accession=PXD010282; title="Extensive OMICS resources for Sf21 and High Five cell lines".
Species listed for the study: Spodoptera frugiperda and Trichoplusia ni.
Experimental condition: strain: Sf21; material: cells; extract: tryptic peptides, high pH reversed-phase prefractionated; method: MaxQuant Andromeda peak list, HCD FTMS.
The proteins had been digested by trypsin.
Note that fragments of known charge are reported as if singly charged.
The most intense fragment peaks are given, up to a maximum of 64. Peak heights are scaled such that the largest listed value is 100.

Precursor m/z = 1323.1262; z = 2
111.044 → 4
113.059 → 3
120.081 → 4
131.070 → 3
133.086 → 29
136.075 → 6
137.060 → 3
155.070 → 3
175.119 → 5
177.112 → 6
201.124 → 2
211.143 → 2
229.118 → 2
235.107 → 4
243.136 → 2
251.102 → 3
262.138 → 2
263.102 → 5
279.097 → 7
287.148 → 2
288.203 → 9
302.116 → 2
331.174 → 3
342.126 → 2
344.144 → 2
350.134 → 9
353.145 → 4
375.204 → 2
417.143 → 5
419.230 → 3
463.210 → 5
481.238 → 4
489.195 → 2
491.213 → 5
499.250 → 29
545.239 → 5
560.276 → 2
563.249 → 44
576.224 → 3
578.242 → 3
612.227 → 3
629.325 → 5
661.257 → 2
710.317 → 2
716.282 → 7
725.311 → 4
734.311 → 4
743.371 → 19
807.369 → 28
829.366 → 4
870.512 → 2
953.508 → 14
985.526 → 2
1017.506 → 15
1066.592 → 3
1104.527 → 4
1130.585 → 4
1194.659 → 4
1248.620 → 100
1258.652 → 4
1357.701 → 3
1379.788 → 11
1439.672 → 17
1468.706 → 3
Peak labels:
- y2, 262.14
- y5, 563.25
- y6, 710.32
- y7, 807.37
- y9, 1017.51
- y10, 1130.59
- y12, 1258.65
- b2, 263.10
- b4, 491.21
- b6, 725.31
- y5-CH4SO, 499.25
- y5-H2O, 545.24
- y7-CH4SO, 743.37
- y9-CH4SO, 953.51
- y10-CH4SO, 1066.59
- a2, 235.11
- internal PGM[Oxidation], 302.12
- internal DID, 344.14
- internal DYA, 350.13
- internal PGM[Oxidation]D, 417.14
- F immonium, 120.08
- Y immonium, 136.08
Proposed peptide: FDIDYALEEQYGALPLPFPGM[Oxidation]DK (90%)
Calculated mass: 2644.2407 Da; Precursor mass error: -1.1 ppm; Explained intensity: 43%; Precursor neutral mass: 2644.238 Da; Order not fixed by the main ion series: F1-D2, I3-D4, Y5-A6, L7-Y11, G12-A13, P15-L16, P19-M21, D22-K23